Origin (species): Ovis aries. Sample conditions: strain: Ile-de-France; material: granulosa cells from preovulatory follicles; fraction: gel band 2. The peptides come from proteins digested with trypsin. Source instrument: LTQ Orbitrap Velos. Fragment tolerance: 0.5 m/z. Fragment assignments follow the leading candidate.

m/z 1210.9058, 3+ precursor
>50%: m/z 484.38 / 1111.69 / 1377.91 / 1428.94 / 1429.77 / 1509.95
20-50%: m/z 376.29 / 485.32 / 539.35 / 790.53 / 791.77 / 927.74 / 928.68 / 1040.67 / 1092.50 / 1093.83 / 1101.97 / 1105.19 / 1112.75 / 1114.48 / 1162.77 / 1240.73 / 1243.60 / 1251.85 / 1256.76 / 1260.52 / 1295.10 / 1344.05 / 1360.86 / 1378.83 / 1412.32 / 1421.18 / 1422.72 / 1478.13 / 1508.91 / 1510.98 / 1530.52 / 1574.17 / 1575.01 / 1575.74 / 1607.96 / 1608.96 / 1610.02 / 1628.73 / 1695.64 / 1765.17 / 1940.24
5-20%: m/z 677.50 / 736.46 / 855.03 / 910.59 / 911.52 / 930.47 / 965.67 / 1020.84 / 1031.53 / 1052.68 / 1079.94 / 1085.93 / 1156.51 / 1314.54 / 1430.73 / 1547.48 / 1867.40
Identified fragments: y3 +TQK = 376.29; y4 +Y = 539.35; y6 +NH = 790.53; y7 +H = 927.74; y8 +L = 1040.67; y9 +A = 1111.69; y10 +E = 1240.73; y11 +H = 1377.91; y12 +M = 1508.91; y13 +V = 1607.96; y18^2 = 1101.97; y26^2 = 1574.17; b4 = 484.38; b12 = 1429.77; b21^2 = 1260.52; b24^2 +ALH = 1421.18; b25^2 +N = 1478.13; b27^2 +HY = 1628.73; b27^3 = 1085.93; y7-NH3 = 910.59; y11-NH3 = 1360.86; b21-H2O^2 = 1251.85; b24-H2O^2 = 1412.32; b4 isotope = 485.32; y7 isotope = 928.68; y9 isotope = 1112.75; y11 isotope = 1378.83; b12 isotope = 1430.73
Peptide: LRVDKN[+0.9840]SWQEGDTYAC[+57.0215]VVMHEALHNHYTQK
Confidence in the match: likely, 65%
Also possible: LRVDKNSWQ[+0.9840]EGDTYAC[+57.0215]VVMHEALHNHYTQK [long shot, 15%]; LRVDKNSWQEGDTYAC[+57.0215]VVMHEALHNHYTQK isolated at M+1 [long shot, 10%]